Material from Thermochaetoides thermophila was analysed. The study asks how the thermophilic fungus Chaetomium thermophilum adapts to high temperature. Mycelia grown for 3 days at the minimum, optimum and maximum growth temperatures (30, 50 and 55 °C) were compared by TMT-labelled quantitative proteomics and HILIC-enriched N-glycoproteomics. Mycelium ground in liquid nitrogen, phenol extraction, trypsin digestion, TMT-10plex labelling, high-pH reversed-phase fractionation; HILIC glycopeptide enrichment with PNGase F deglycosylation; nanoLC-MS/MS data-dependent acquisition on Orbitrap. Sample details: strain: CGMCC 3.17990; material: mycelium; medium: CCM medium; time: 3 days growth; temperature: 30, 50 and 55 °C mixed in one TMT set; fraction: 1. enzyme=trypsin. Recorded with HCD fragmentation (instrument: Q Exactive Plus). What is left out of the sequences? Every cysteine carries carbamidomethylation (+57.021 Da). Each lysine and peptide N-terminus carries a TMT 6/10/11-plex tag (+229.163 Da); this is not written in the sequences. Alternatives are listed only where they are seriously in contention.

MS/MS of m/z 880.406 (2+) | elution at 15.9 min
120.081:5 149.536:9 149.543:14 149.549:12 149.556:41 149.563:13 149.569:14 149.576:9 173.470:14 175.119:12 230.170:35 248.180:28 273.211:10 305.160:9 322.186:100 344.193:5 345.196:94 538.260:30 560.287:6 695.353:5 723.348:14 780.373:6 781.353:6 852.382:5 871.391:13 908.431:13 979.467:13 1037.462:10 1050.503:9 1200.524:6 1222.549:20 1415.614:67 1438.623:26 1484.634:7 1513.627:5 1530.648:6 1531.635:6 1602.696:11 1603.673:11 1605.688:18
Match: N(deam)GSAYGQAAGDTDFR (confidence 99%)
Mods: deamidation on N1
Molecular formula: C71[13C]4H111N20[15N]O28
Intensity explained: 66%
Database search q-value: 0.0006
From protein: Zinc finger domain-containing protein (CTHT_0035280, G0S6R0)
Location: 4-18
Protein's organism: Chaetomium thermophilum
Marked peaks:
y(1) 175.119
y(2) 322.186
y(4) 538.260
y(8) 852.382
y(10) 1037.462
y(11) 1200.524
y(14) 1415.614
b(1) 345.196
b(4) 560.287
b(5) 723.348
b(6) 780.373
b(7) 908.431
b(8) 979.467
b(9) 1050.503
b(11) 1222.549
b(13) 1438.623
y(2)-NH3 305.160
a(5) 695.353
imm F 120.081
intact tag 230.170